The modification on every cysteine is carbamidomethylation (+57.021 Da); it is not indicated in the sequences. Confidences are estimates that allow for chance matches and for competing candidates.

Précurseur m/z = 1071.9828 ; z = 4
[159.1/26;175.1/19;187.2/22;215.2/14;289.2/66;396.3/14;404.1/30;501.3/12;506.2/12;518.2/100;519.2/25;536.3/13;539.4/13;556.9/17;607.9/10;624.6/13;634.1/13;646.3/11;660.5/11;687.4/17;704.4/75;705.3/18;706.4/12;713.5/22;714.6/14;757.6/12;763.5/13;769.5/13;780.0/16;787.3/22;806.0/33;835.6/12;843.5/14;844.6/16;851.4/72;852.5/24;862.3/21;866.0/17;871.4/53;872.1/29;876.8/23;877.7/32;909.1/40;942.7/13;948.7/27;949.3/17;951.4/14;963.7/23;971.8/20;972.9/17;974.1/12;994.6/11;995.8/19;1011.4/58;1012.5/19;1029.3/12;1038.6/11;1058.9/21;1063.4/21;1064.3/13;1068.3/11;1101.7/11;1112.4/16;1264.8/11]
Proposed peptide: IGEVHEGTATMDWMEQEQERGITITSAATTCFWNDNR
Est. probability: 99%
Chemical formula: C180H274N52O64S3
Precursor mass error: +1.7 ppm
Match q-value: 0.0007
Explained peaks: Imm-W (159.1), y1 (175.1), y2 (289.2), y3 (404.1), y4-NH3 (501.3), y7++ (506.2), y4 (518.2), y4 isotope (519.2), b5 (536.3), y8++ (556.9), y5-NH3 (687.4), y5 (704.4), y5 isotope (705.3), b14++ (780.0), b21+++ (806.0), b15++ (844.6), y6 (851.4), y6 isotope (852.5), y7 (1011.4), y7 isotope (1012.5), b29+++ (1058.9), b19++ (1101.7), y8 (1112.4), b22++ (1264.8)

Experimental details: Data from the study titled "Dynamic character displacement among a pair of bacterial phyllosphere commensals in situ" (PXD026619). Species in the dataset: Rhizobium sp. Leaf68 and Sphingomonas sp. Leaf257. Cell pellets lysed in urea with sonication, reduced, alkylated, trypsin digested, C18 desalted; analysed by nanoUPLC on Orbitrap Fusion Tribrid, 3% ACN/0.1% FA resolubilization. Digestion of the proteins employed trypsin. The peptide ions were fragmented by HCD; the mass spectrometer was Orbitrap Fusion. Low-resolution MS/MS; allow 0.5 m/z on fragment masses.